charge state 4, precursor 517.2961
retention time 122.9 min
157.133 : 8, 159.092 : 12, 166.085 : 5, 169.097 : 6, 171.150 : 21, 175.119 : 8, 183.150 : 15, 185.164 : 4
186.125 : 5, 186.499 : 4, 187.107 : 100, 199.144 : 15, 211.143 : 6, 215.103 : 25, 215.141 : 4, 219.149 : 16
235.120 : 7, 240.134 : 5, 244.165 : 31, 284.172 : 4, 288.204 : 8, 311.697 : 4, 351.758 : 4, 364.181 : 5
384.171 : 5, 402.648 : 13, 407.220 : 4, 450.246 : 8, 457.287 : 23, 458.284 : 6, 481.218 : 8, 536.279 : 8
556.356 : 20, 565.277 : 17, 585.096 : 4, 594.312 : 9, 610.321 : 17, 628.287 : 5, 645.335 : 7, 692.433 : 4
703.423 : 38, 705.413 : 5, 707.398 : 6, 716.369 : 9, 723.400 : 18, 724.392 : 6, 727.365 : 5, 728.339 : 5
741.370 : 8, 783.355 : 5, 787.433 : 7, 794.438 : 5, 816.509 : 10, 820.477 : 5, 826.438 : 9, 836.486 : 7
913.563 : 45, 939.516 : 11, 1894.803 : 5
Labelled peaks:
ion	m/z
internal VV-CO	171.150
internal IP-CO	183.150
y5+++	186.125
a2	187.107
internal VV	199.144
internal IP	211.143
b2	215.103
internal PH	235.120
y2	244.165
internal HM[Oxidation]V	384.171
y4	457.287
y5	556.356
y6	703.423
y12++	705.413
y7	816.509
y8	913.563
Potential peptides:
* DVVVFPHM[Oxidation]VIPLFVGRPK, highly likely, 90%
PTMs: oxidation on M8
Calculated monoisotopic mass: 2065.1547 Da
Backbone bonds with an ion: 8 of 17
Protein: Lon protease (lon, Q1LM64)
Protein positions: 21-38
Organism: Cupriavidus metallidurans
Observed mass: 2065.155 Da

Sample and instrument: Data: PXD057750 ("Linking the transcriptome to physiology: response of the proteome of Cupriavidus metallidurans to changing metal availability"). Sampled organism(s): Cupriavidus metallidurans CH34. Sample conditions: medium: Tris-buffered mineral salt medium with sodium gluconate. Protease: trypsin. Fragmentation was carried out by HCD, with Orbitrap Exploris 480 as the instrument.